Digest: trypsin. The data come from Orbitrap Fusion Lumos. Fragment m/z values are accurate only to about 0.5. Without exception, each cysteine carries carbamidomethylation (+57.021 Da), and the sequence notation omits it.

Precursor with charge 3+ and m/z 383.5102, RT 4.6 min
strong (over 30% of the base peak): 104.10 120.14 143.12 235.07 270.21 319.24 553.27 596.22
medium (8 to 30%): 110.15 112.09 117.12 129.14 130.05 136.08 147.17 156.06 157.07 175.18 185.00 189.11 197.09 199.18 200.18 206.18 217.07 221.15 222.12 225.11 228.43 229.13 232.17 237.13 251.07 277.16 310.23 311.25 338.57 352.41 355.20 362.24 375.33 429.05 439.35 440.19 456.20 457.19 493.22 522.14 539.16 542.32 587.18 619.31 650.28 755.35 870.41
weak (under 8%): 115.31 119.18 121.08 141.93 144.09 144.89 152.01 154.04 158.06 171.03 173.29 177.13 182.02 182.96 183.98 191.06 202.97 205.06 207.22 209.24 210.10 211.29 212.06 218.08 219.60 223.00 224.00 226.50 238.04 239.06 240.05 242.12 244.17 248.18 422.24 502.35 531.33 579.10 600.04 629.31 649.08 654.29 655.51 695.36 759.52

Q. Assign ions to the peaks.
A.
104.10: immonium M
110.15: immonium H
120.14: immonium F
175.18: y1
232.17: y2
251.07: a2
277.16: y5++
319.24: y3
456.20: y4
553.27: y5
596.22: b5
654.29: y6
755.35: y7
870.41: y8

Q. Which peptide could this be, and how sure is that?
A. MFDTTPHSGR
Assignment confidence: 99%
Runners-up: -

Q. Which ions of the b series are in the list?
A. b5.

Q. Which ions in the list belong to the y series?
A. y1, y2, y3, y4, y5, y6, y7 and y8.

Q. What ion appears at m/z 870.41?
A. The signal at m/z 870.41 corresponds to y8, namely the last 8 residues (DTTPHSGR), charge 1+.

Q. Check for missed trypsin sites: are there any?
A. It has none.